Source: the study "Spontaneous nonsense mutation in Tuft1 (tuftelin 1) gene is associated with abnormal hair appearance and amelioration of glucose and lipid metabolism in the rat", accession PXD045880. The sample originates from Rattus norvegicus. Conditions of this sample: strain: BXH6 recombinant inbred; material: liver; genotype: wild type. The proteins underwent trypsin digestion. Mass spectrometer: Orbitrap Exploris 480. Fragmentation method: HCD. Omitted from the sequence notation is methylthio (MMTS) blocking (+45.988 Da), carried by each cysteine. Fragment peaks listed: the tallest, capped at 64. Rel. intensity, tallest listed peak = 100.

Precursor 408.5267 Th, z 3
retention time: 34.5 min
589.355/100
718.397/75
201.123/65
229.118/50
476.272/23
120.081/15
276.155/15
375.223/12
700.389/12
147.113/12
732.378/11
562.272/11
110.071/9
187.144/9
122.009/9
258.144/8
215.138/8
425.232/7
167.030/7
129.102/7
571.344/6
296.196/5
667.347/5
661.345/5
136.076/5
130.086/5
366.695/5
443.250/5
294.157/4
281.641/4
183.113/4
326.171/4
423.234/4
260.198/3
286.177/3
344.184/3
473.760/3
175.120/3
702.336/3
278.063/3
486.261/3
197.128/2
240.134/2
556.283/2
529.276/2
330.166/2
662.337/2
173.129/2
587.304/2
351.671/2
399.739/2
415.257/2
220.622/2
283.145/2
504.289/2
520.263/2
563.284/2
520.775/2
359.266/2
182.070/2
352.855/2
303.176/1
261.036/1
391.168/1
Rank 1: CQTLAVHSYR (high)
Theoretical neutral mass: 1222.5587 Da; Matched intensity: 13%; Cleavages seen: 6 of 9; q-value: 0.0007; Source protein: Coagulation factor XII (F12, D3ZTE0); Protein's organism: Rattus norvegicus; Neutral mass: 1222.558 Da
Explained peaks:
ion	m/z
immonium H	110.07
a1	122.01
immonium Y	136.08
y1	175.12
b2-NH3	261.04
b2	278.06
y4++	281.64
y6++	366.70
y7++	423.23
y8++	473.76
y9-NH3++	529.28
y4	562.27
y5	661.35
y6	732.38